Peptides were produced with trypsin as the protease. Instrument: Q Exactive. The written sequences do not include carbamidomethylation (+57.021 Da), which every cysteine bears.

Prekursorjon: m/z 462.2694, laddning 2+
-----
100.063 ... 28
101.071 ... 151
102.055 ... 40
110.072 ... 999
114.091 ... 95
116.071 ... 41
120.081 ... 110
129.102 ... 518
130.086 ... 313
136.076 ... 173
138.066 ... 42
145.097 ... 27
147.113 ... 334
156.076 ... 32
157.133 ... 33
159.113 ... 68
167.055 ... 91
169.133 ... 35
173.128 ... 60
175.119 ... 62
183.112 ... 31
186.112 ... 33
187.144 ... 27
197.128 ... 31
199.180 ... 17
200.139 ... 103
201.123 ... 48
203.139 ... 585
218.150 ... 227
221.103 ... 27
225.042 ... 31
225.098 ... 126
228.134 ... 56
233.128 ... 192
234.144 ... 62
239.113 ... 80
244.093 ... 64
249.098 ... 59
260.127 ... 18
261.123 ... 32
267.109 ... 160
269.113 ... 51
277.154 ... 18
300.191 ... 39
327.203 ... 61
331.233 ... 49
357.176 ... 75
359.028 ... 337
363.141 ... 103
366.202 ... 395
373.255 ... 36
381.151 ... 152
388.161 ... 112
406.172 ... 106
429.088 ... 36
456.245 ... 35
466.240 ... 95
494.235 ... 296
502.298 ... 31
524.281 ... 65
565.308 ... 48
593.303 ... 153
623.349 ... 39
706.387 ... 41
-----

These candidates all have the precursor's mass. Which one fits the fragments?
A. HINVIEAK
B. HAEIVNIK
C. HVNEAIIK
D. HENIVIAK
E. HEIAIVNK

Select D (HENIVIAK). Matched b and y fragment ions: 3 for A, 1 for B, 1 for C, 8 for D and 2 for E.

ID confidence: 99%
Ions assigned:
147.11: y1 +K
218.15: y2 +A
331.23: y3 +I
267.11: b2 +HE
381.15: b3 +N
494.24: b4 +I
593.30: b5 +V
706.39: b6 +I
129.10: y1-18
130.09: y1-17
200.14: y2-18
201.12: y2-17
249.10: b2-18
363.14: b3-18
239.11: a2
466.24: a4
565.31: a5
327.20: NIV internal
357.18: ENI internal
456.25: ENIV internal
102.06: immonium E
110.07: immonium H